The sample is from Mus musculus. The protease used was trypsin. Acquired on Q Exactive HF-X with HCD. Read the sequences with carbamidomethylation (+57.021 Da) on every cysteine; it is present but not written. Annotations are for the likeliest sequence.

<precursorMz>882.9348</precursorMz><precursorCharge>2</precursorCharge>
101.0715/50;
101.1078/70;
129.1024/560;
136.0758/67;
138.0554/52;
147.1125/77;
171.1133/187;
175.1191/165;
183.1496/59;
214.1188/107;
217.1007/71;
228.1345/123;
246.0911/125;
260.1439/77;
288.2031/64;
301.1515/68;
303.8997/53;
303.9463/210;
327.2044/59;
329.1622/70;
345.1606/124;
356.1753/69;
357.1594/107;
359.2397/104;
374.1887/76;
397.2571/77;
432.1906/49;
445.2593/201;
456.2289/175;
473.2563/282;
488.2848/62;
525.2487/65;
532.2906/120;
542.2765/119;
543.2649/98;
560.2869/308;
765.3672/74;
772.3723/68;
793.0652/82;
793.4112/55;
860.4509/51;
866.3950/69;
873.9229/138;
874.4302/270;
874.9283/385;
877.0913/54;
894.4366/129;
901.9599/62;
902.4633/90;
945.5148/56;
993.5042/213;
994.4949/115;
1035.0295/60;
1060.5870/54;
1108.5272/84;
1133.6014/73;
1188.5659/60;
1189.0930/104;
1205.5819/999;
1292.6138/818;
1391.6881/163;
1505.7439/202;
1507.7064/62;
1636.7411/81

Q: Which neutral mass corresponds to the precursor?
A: From (m/z − 1.00728) × 2 we get 1763.855 Da.

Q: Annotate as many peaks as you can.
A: 175.1191 [y1 +R], 359.2397 [y3 +LA], 488.2848 [y4 +E], 894.4366 [y7 +NYE], 993.5042 [y8 +V], 1108.5272 [y9 +D], 1205.5819 [y10 +P], 1292.6138 [y11 +S], 1391.6881 [y12 +V], 1505.7439 [y13 +N], 260.1439 [b2 +KM], 374.1887 [b3 +N], 473.2563 [b4 +V], 560.2869 [b5 +S], 772.3723 [b7 +PD], 1188.5659 [y10-17], 356.1753 [b3-18], 357.1594 [b3-17], 456.2289 [b4-17], 542.2765 [b5-18], 543.2649 [b5-17], 101.1078 [a1], 445.2593 [a4], 532.2906 [a5], 873.9229 [precursor-18^2], 874.4302 [precursor-17^2], 214.1188 [int. NV], 246.0911 [int. MN], 301.1515 [int. NVS], 345.1606 [int. MNV], 432.1906 [int. MNVS], 136.0758 [imm. Y], 874.9283 [precursor-17^2 iso1]

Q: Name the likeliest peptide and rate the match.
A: KMNVSPDVNYEELAR, probability 0.99

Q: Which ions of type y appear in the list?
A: y1, y3, y4, y7, y8, y9, y10, y11, y12 and y13.